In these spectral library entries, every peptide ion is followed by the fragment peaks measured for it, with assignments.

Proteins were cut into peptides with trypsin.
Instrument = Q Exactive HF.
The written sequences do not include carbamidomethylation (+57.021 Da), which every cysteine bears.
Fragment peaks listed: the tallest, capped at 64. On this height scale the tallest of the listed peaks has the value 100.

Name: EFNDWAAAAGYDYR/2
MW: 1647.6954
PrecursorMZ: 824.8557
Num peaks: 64
120.081 33 imm(F)
129.102 20
130.086 11
133.043 21
136.075 44 imm(Y)
147.113 26
159.076 19
159.091 25 imm(W)
169.097 13
169.133 11
175.119 21 y1
185.165 11
197.128 14
201.123 14
230.078 10
231.112 21
235.144 10
240.133 12
246.180 13
249.123 26 a2
254.149 26
259.107 11 b2-H2O
268.165 19
270.144 11
275.077 10
293.112 9
299.134 12
309.154 9
317.218 18
326.171 22
327.167 19
338.182 100 y2
341.182 21
343.105 11
353.181 26
364.150 9
373.150 20 b3-H2O
410.202 11
446.262 15
466.266 20
488.176 17 b4-H2O
489.238 11
495.214 15
509.270 13
513.339 47
526.168 11
530.733 14
609.323 22
618.278 14
673.295 18 y5
675.295 16
738.363 16
744.327 21 y6
788.385 10
815.368 28 y7
886.403 44 y8
907.442 14
934.486 93
957.442 48 y9
989.569 22
1033.555 39
1132.626 10
1143.519 13 y10
1219.649 17
Match confidence: 99%

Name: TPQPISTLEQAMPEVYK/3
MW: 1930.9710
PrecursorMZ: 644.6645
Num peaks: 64
136.075 90 imm(Y)
143.081 20
147.112 42 y1
155.081 11
157.133 18
159.076 18
159.092 39
169.132 15
171.112 23 a2
173.128 10
175.118 50
183.113 9
183.148 8
185.165 17
187.143 17
197.128 18
199.107 8 b2
199.179 24
200.138 8
201.123 38
211.114 30
215.138 28
226.117 21
227.102 43
227.174 9
228.134 9
229.117 21
233.163 9
240.096 23
240.132 8
243.133 23
244.164 10
249.157 10
258.159 8
260.138 10
272.124 10
272.167 92
310.175 33 y2
311.134 10
318.173 10 y5^2
325.185 10
326.170 42 int. PEV
358.141 8 int. MPE
409.241 24 y3
421.179 11
436.256 8 int. PQPI
534.879 9
537.298 11 b5
575.275 22
635.340 100 y5
636.335 22
689.352 19 y12-H2O^2
699.395 20
707.370 36 b7-H2O
725.375 9 b7
766.371 34 y6
789.439 10
801.435 9
820.445 10 b8-H2O
837.417 31 y7
838.441 27
903.515 45
991.532 9
1016.584 10
Match confidence: 99%

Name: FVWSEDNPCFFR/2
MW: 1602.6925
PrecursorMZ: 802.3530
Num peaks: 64
120.081 94 imm(F)
129.102 23
130.065 15
130.086 11
132.081 9
136.076 36
143.118 6
147.112 15
150.058 7
157.133 8
159.091 100 imm(W)
169.097 8
169.133 6
170.060 7
171.113 8
175.119 26 y1
185.128 10
185.165 6
187.144 7
197.127 6
199.107 6
199.180 6
201.123 12
211.846 7
217.081 7 int. SE
219.114 17
219.149 54 a2
227.102 8
233.095 14
235.108 7
241.080 6
244.165 8
245.075 10 int. ED
247.144 16 b2
249.159 14
253.093 8
259.091 6
261.089 13
263.101 8
267.116 15
274.116 6 int. WS
277.153 10
281.098 10
298.140 9
305.180 7
316.163 6
322.186 7 y2
469.252 9 y3
493.276 6
557.328 6
629.287 7 y4
644.309 6
709.313 8 y5-NH3
726.337 47 y5
823.357 6 y6-NH3
840.383 43 y6
856.468 9
937.480 17
938.466 7
955.408 23 y7
1084.445 17 y8
1085.462 8
1171.479 48 y9
1357.571 29 y10
Match confidence: 99%

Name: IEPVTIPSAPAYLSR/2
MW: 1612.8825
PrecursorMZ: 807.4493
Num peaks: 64
120.081 7
129.102 5
130.086 3
136.075 11 imm(Y)
147.113 5
159.091 7
169.133 23 int. PV-CO
171.113 2
175.119 9 y1
183.113 3 int. VT-H2O
187.144 8
197.128 23 int. PV
198.087 3
199.071 2
201.124 4 int. VT
215.139 11 a2
216.098 7
238.118 2
243.133 11 b2
244.091 3
254.150 5
263.138 3
280.165 34 int. PVT-H2O
296.197 4
298.176 29 int. PVT
340.190 3 b3
344.126 3
355.161 3
365.254 4
383.265 4
391.197 5
393.249 9
404.195 3
409.209 4
411.261 6 a4
415.153 2
433.172 3
439.259 3 b4
472.166 4
481.261 4 y9^2
522.294 4 b5-H2O
662.363 4
706.388 6 y6
749.395 6
785.415 13
862.483 3
864.459 4 y8
901.450 2
943.501 4 y9-H2O
944.488 5 y9-NH3
961.508 100 y9
999.532 2
1031.483 4
1056.558 5
1074.590 8 y10
1116.554 7
1130.555 3
1175.639 16 y11
1177.628 3
1300.652 3
1302.631 2
1331.690 2
1371.745 4 y13
1494.733 2
Match confidence: 99%